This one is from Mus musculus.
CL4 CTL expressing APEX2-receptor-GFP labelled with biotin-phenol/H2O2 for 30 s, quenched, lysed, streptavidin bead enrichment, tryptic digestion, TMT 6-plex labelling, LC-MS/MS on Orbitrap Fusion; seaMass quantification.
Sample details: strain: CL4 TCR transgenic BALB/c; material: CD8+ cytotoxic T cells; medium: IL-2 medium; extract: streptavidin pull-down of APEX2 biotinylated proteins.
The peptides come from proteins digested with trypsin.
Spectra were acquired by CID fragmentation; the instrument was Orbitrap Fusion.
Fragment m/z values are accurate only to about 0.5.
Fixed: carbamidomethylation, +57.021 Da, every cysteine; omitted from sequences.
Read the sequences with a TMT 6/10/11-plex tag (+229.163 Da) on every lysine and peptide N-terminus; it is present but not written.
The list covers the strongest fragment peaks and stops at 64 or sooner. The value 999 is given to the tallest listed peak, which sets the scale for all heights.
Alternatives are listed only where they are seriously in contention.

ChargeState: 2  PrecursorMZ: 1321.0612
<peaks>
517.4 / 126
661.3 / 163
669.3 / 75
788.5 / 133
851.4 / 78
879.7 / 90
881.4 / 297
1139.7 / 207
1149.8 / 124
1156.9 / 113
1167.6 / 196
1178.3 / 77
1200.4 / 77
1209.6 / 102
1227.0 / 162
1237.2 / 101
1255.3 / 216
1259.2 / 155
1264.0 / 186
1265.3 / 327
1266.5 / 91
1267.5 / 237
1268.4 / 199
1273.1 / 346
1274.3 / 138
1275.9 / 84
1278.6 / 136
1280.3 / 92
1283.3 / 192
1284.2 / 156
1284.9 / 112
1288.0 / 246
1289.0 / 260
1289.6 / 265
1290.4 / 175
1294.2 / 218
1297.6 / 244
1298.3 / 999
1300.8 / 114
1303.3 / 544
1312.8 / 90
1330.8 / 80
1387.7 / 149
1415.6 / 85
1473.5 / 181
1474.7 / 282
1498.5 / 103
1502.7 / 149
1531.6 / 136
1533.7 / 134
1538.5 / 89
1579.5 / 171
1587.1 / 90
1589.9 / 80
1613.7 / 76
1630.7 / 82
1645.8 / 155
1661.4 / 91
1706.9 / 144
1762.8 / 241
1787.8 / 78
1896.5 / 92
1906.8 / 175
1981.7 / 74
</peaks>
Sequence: GGGGGGYGSGGSSYGS[Formyl]GGGSYGSGGGGGGGR
Probability: 0.15
Could also be: GGGGGGYGSGGS[Formyl]SYGSGGGSYGSGGGGGGGR (0.10); GGGGGGYGSGGSSYGSGGGS[Formyl]YGSGGGGGGGR (0.05); something unlisted (0.70)
The peaks do not settle the modification site.
Precursor neutral mass: 2640.108 Da
Assignments under the best match: 517.4 [y7]; 661.3 [y9 +SG]; 881.4 [y11 +YG]; 1474.7 [y18]; 1762.8 [y22]; 1906.8 [y24 +GS]; 1178.3 [y30++]; 879.7 [b9]; 1167.6 [b13]; 1330.8 [b14 +Y]; 1387.7 [b15 +G]; 1502.7 [b16 +S[Formyl]]; 1630.7 [y20-H2O]; 851.4 [a9]; 1139.7 [y15 or a13]; 1149.8 [y29++ or b13-H2O]